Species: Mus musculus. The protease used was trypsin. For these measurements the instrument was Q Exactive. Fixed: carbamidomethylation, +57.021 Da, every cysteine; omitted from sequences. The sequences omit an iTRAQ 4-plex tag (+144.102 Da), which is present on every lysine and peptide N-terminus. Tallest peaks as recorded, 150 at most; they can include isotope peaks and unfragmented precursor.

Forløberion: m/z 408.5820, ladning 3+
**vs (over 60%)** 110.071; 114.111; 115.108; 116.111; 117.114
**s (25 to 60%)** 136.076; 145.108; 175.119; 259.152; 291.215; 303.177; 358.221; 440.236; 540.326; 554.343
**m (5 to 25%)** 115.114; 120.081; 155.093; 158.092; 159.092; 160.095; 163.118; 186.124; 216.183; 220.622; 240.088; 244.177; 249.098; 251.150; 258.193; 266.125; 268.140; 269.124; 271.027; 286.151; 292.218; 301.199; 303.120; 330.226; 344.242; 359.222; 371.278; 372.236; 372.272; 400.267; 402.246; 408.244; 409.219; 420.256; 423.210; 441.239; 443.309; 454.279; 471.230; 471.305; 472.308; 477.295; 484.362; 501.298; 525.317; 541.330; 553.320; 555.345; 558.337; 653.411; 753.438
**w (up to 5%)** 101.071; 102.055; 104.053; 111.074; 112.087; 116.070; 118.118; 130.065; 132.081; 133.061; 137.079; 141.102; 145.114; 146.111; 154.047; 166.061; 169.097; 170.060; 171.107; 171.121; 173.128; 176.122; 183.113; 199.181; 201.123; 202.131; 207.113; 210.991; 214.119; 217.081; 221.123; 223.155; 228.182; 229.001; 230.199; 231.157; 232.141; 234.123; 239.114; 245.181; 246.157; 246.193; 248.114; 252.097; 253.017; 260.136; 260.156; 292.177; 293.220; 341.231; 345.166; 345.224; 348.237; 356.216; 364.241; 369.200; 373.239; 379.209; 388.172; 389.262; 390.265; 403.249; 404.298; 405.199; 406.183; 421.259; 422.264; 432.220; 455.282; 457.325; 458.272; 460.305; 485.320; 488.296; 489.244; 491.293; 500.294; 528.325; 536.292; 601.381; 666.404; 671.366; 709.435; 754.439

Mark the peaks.
101.07 = imm(Q), 110.07 = imm(H), 111.07 = imm(H) iso1, 112.09 = imm(R-NH3), 114.11 = tag reporter, 115.11 = tag reporter, 115.11 = tag reporter, 116.11 = tag reporter, 117.11 = tag reporter, 118.12 = tag reporter iso1, 145.11 = cleaved tag, 146.11 = cleaved tag iso1, 158.09 = y1-NH3, 173.13 = int(LS-CO), 175.12 = y1, 176.12 = y1 iso1, 183.11 = int(LS-H2O), 201.12 = int(LS), 220.62 = y3²⁺, 221.12 = y3²⁺ iso1, 223.16 = int(LH-CO), 231.16 = a1, 251.15 = int(LH), 259.15 = b1, 260.16 = b1 iso1, 266.13 = int(HQ), 286.15 = y2-NH3, 303.18 = y2, 330.23 = a2, 358.22 = b2, 359.22 = b2 iso1, 379.21 = int(LHQ), 423.21 = y3-NH3, 440.24 = y3, 441.24 = y3 iso1, 443.31 = a3, 454.28 = b3-NH3, 455.28 = b3-NH3 iso1, 471.31 = b3, 472.31 = b3 iso1, 525.32 = b8²⁺, 536.29 = y4-NH3, 540.33 = b4-H2O, 541.33 = b4-H2O iso1, 553.32 = y4, 558.34 = b4, 653.41 = b5-H2O, 666.40 = y5, 753.44 = y6, 754.44 = y6 iso1

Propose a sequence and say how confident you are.
NVLSLLHQR
Probability: 0.99
Other contenders: none

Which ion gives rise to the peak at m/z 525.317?
You are looking at b8²⁺ at m/z 525.317, which corresponds to the first 8 residues (NVLSLLHQ), charge 2+.

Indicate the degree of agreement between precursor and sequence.
Calculated m/z: 408.5829; error: -2.1 ppm.